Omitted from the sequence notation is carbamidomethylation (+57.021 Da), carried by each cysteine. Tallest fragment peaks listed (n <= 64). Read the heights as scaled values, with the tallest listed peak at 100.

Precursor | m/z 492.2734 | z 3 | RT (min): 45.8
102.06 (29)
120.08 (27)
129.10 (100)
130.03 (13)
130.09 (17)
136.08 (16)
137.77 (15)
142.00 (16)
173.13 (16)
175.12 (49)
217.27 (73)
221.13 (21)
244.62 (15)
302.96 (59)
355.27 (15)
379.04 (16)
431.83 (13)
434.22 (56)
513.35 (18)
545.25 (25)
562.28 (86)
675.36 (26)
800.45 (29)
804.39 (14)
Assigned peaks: 175.12 (y1 +R); 434.22 (y3 +MQ); 562.28 (y4 +Q); 675.36 (y5 +L); 355.27 (b3 +KLL); 800.45 (b7); 545.25 (y4-NH3); 102.06 (imm. E)
Putative peptide: KLLTSQELQMQR
Chance of being right: 0.99
Formula: C62H111N19O20S
Monoisotopic mass: 1473.7973 Da
Explained intensity: 41%
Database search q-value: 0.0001
Species: Homo sapiens

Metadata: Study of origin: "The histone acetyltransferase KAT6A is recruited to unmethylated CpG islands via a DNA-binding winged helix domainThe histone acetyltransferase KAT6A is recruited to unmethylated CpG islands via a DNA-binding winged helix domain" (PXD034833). Organism(s): Homo sapiens. Sample conditions: strain: HEK293; material: cells; extract: FLAG immunoprecipitation. Cleavage enzyme: trypsin. Instrument: Q Exactive HF (fragmentation by HCD).